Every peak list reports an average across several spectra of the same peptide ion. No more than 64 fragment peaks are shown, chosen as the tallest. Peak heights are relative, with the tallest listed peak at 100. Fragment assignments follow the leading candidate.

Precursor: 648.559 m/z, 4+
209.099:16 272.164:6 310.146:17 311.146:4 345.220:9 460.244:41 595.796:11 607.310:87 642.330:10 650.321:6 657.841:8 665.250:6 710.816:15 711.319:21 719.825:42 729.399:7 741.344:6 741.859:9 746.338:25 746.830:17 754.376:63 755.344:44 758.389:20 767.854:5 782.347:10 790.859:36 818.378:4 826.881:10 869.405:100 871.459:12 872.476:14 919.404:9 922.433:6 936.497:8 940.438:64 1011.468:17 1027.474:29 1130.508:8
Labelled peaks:
m/z 345.220: y3
m/z 460.244: y4
m/z 607.310: y5
m/z 754.376: y6
m/z 869.405: y7
m/z 940.438: y8
m/z 1011.468: y9
m/z 209.099: b2
m/z 310.146: b3
m/z 758.389: b7
m/z 871.459: b8
m/z 719.825: b13(2+)
m/z 755.344: b14(2+)
m/z 790.859: b15(2+)
m/z 919.404: b18(2+)
m/z 711.319: b20(3+)
m/z 922.433: y8-H2O
m/z 595.796: b11-H2O(2+)
m/z 710.816: b13-H2O(2+)
m/z 746.338: b14-H2O(2+)
m/z 746.830: b14-NH3(2+)
m/z 782.347: b15-NH3(2+)
m/z 311.146: b3 isotope
Proposed peptide: AHTPTIHLYSSN[+0.9840]DAAAADFFDLGR
Estimated confidence: firm, 99%
Modifications: deamidation on N12
Chemical formula: C115H167N31O38
Stretches of unproven order: A1-H2, P4-H7, Y9-D13, L22-R24

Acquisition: Material from Zea mays was analysed. Note that fragmentation was by CID.